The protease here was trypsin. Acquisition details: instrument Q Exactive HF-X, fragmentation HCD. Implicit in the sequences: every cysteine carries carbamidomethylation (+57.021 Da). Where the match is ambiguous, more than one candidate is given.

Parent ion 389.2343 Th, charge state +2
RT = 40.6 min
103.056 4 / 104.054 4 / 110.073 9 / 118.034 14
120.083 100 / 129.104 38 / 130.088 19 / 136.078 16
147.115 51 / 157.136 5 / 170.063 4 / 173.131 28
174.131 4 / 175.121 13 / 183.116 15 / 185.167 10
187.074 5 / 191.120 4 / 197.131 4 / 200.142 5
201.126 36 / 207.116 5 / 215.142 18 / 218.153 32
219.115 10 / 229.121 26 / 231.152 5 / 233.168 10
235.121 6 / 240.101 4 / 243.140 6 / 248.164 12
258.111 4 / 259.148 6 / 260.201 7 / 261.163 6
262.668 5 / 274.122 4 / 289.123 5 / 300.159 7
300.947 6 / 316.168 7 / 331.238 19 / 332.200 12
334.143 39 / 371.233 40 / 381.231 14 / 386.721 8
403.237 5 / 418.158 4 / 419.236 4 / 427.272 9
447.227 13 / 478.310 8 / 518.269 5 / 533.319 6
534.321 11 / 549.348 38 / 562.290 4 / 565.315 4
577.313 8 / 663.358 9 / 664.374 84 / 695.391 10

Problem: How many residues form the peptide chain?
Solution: Number of residues: 7.

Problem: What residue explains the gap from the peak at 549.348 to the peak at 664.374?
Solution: Delta = 115.026; match: aspartate (D) (residue mass 115.027).

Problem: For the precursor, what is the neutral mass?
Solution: The m/z less the proton mass (1.00728), all multiplied by 2, is 776.454 Da.

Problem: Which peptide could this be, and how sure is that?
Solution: IDAFIAK
Match confidence: near certain
Alternatives: none

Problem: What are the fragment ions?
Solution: 147.115 is y1 | 218.153 is y2 | 331.238 is y3 | 478.310 is y4 | 549.348 is y5 | 664.374 is y6 | 229.121 is b2 | 300.159 is b3 | 447.227 is b4 | 129.104 is y1-H2O | 130.088 is y1-NH3 | 200.142 is y2-H2O | 201.126 is a2 | 419.236 is a4 | 187.074 is int DA | 191.120 is int AF-CO | 219.115 is int AF | 233.168 is int FI-CO | 261.163 is int FI | 332.200 is int AFI | 334.143 is int DAF | 403.237 is int AFIA | 120.083 is F immonium